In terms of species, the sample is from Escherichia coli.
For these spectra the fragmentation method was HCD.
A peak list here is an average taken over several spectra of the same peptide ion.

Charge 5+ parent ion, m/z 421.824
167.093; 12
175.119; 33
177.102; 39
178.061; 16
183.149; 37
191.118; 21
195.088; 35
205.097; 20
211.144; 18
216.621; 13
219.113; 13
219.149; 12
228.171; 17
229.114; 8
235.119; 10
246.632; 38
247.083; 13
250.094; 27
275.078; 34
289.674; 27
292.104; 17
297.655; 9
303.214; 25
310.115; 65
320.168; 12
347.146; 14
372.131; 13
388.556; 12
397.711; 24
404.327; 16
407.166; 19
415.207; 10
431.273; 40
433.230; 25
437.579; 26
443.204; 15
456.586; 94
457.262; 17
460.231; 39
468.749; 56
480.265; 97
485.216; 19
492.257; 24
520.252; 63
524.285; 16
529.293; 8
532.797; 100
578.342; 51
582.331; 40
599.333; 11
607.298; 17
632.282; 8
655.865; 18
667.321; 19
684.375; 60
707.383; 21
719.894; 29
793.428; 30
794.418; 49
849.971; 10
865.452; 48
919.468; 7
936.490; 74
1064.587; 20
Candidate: DGHPLFAGFVKAASEFQKR
Estimated probability: 0.99
Mods: none | Elemental formula: C97H145N27O26 | Monoisotopic mass: 2104.0854 Da | Matched intensity: 83% | Backbone bonds with an ion: 16 of 18 | From protein: CTP synthase (pyrG, P0A7E5) | Position in protein: 524-542 | Taxon: Escherichia coli
Labelled peaks:
167.093; 12 (internal GH-28)
175.119; 33 (y1)
177.102; 39 (internal GF-28)
178.061; 16 (unassigned)
183.149; 37 (internal PL-28)
191.118; 21 (internal FA-28)
195.088; 35 (internal GH)
205.097; 20 (internal GF)
211.144; 18 (internal PL)
216.621; 13 (unassigned)
219.113; 13 (internal FA)
219.149; 12 (unassigned)
228.171; 17 (internal VK)
229.114; 8 (unassigned)
235.119; 10 (internal HP)
246.632; 38 (unassigned)
247.083; 13 (unassigned)
250.094; 27 (unassigned)
275.078; 34 (unassigned)
289.674; 27 (y4(2+))
292.104; 17 (b3-18)
297.655; 9 (unassigned)
303.214; 25 (y2)
310.115; 65 (b3)
320.168; 12 (unassigned)
347.146; 14 (unassigned)
372.131; 13 (unassigned)
388.556; 12 (y10(3+))
397.711; 24 (y6(2+))
404.327; 16 (unassigned)
407.166; 19 (b4)
415.207; 10 (unassigned)
431.273; 40 (y3)
433.230; 25 (y7(2+))
437.579; 26 (y11(3+))
443.204; 15 (unassigned)
456.586; 94 (y12(3+))
457.262; 17 (unassigned)
460.231; 39 (y8-17(2+))
468.749; 56 (y8(2+))
480.265; 97 (y13(3+))
485.216; 19 (unassigned)
492.257; 24 (a5)
520.252; 63 (b5)
524.285; 16 (y9-17(2+))
529.293; 8 (y14(3+))
532.797; 100 (y9(2+))
578.342; 51 (y4)
582.331; 40 (y10(2+))
599.333; 11 (y16(3+))
607.298; 17 (unassigned)
632.282; 8 (unassigned)
655.865; 18 (y11(2+))
667.321; 19 (b6)
684.375; 60 (y12(2+))
707.383; 21 (y5)
719.894; 29 (y13(2+))
793.428; 30 (y14(2+))
794.418; 49 (y6)
849.971; 10 (y15(2+))
865.452; 48 (y7)
919.468; 7 (y8-17)
936.490; 74 (y8)
1064.587; 20 (y9)